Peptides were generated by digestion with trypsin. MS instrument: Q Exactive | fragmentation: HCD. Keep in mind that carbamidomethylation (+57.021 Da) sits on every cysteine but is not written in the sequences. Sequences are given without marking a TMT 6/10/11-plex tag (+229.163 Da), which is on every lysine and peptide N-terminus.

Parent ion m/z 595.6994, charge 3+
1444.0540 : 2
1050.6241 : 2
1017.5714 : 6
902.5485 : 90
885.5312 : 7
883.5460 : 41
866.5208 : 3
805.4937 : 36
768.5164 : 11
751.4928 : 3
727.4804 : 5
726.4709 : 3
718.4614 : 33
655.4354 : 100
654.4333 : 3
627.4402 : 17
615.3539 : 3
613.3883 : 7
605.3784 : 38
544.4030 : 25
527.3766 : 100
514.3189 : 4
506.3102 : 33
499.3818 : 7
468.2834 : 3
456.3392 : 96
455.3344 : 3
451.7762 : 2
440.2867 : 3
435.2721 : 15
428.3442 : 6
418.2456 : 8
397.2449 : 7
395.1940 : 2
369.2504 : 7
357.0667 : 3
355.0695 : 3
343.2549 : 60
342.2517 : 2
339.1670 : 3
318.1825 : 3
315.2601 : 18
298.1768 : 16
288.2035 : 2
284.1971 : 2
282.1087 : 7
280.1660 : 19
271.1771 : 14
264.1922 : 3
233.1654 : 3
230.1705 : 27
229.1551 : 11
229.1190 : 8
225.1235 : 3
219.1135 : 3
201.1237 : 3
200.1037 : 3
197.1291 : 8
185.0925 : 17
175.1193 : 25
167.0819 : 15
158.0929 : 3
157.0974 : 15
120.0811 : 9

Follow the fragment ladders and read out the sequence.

Neutral precursor mass: 1784.076 Da, from m/z 595.6994 at charge 3+.

y series (read from the C-terminus; start 19.018, water plus a proton):
y1 175.1193: +156.1015 = R
y2 288.2035: +113.0842 = L/I
y3 435.2721: +147.0686 = F
y4 506.3102: +71.0381 = A
y5 605.3784: +99.0682 = V
y6 718.4614: +113.0830 = L/I
y7 805.4937: +87.0323 = S
y8 902.5485: +97.0548 = P
y9 1017.5714: +115.0229 = D
MH+ minus the last y ion: 767.51 = residues left unassigned

b series, read from the N-terminus, beginning at a proton (1.007):
b1 343.2549: +342.2476 = L/I with the terminal +229.16
b2 456.3392: +113.0843 = L/I
b3 527.3766: +71.0374 = A
b4 655.4354: +128.0588 = Q
b5 768.5164: +113.0810 = L/I
b6 883.5460: +115.0296 = D

Matched peptide: LLAQLDPSLVAFLR. Calculated mass: 1784.076 Da. The mass differences alone cannot distinguish L from I.

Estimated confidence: 99%
Fragment assignments:
m/z 175.1193: y(1)
m/z 288.2035: y(2)
m/z 435.2721: y(3)
m/z 506.3102: y(4)
m/z 605.3784: y(5)
m/z 718.4614: y(6)
m/z 805.4937: y(7)
m/z 902.5485: y(8)
m/z 451.7762: y(8)(2+)
m/z 1017.5714: y(9)
m/z 343.2549: b(1)
m/z 456.3392: b(2)
m/z 527.3766: b(3)
m/z 655.4354: b(4)
m/z 768.5164: b(5)
m/z 883.5460: b(6)
m/z 158.0929: y(1)-17
m/z 271.1771: y(2)-17
m/z 418.2456: y(3)-17
m/z 751.4928: b(5)-17
m/z 866.5208: b(6)-17
m/z 315.2601: a(1)
m/z 428.3442: a(2)
m/z 499.3818: a(3)
m/z 627.4402: a(4)
m/z 157.0974: int PS-28
m/z 167.0819: int PS-18
m/z 185.0925: int PS
m/z 200.1037: int AQ
m/z 201.1237: int SL
m/z 219.1135: int AF
m/z 229.1190: int LD
m/z 280.1660: int PSL-18
m/z 284.1971: int LVA
m/z 298.1768: int PSL
m/z 318.1825: int VAF
m/z 397.2449: int PSLV
m/z 468.2834: int PSLVA
m/z 615.3539: int PSLVAF
m/z 120.0811: Imm-F
m/z 230.1705: intact tag